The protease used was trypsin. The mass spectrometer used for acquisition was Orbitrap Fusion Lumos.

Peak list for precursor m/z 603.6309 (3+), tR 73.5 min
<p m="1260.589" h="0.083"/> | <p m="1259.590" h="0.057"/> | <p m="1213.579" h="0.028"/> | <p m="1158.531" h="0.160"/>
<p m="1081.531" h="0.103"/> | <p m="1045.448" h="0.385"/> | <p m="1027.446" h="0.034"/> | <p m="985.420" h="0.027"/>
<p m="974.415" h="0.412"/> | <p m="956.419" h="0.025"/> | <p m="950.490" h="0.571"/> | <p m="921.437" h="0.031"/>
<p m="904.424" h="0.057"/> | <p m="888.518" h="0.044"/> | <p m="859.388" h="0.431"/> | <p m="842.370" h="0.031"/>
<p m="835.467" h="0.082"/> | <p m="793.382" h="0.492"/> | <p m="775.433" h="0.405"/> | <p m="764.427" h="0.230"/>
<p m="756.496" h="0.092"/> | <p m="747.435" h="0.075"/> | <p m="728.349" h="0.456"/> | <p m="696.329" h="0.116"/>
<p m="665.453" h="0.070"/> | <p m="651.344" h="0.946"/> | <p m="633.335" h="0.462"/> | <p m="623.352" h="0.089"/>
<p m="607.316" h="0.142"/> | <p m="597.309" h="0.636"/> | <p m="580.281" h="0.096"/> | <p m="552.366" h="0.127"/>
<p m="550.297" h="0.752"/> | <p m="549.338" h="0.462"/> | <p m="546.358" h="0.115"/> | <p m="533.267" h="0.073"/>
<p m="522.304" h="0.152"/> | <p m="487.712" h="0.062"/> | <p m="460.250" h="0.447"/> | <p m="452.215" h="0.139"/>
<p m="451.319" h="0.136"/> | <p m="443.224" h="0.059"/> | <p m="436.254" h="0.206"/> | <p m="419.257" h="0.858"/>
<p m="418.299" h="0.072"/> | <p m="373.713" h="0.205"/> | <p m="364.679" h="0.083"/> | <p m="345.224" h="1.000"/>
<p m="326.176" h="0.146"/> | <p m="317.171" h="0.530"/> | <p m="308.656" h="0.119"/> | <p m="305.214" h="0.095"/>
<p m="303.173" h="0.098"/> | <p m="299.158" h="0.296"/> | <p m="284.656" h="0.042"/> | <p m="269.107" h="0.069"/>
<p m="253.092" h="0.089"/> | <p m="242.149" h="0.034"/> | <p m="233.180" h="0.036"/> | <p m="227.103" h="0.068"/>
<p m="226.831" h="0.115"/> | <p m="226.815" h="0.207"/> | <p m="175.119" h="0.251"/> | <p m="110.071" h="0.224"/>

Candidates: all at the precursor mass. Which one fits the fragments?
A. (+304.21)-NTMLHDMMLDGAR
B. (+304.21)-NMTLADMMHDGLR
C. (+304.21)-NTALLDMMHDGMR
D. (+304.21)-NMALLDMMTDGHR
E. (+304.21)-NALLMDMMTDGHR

Best fit: B
Counting the matched b and y ions gives 8 for A, 20 for B, 2 for C, 4 for D and 2 for E.

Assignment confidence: 0.99
Fragment assignments: 110.071 imm H | 175.119 y1 | 253.092 internal HD | 269.107 internal MH | 299.158 y5++ | 305.214 cleaved tag | 345.224 y3 | 364.679 y6++ | 419.257 b1 | 443.224 y4-NH3 | 460.250 y4 | 487.712 y8++ | 522.304 a2 | 533.267 b2-NH3 | 550.297 b2 | 580.281 y5-NH3 | 597.309 y5 | 623.352 a3 | 633.335 b3-H2O | 651.344 b3 | 728.349 y6 | 764.427 b4 | 835.467 b5 | 842.370 y7-NH3 | 859.388 y7 | 950.490 b6 | 974.415 y8 | 1027.446 y9-H2O | 1045.448 y9 | 1081.531 b7 | 1158.531 y10 | 1259.590 y11 | 1260.589 y11 isotope